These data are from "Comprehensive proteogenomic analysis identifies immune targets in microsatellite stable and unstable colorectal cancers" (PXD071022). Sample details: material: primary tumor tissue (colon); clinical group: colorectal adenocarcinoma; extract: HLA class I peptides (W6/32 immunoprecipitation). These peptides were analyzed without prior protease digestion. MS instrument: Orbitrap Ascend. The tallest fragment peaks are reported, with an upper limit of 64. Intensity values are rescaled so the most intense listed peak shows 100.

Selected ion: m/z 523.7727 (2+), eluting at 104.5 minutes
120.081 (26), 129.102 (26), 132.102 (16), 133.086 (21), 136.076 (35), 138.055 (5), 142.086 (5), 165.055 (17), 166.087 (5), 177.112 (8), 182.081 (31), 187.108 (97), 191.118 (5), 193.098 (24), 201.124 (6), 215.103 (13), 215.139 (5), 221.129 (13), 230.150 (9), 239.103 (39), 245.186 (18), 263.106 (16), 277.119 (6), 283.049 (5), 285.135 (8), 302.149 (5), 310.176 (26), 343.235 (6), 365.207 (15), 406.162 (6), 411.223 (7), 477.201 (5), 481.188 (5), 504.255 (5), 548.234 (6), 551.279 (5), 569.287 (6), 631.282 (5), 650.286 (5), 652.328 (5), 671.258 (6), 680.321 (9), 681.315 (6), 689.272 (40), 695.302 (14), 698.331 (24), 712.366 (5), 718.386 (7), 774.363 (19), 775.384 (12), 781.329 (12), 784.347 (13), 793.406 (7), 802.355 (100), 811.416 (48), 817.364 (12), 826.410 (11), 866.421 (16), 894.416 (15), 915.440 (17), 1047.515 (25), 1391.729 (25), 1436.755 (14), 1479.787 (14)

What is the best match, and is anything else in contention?
FHSMADILL [95%]

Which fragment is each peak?
imm. F: 120.081
y1: 132.102
y2: 245.186
b2: 285.135
b6-H2O: 671.258
b6: 689.272
a7: 774.363
b7-H2O: 784.347
b7: 802.355
b8: 915.440

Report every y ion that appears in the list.
y1 and y2.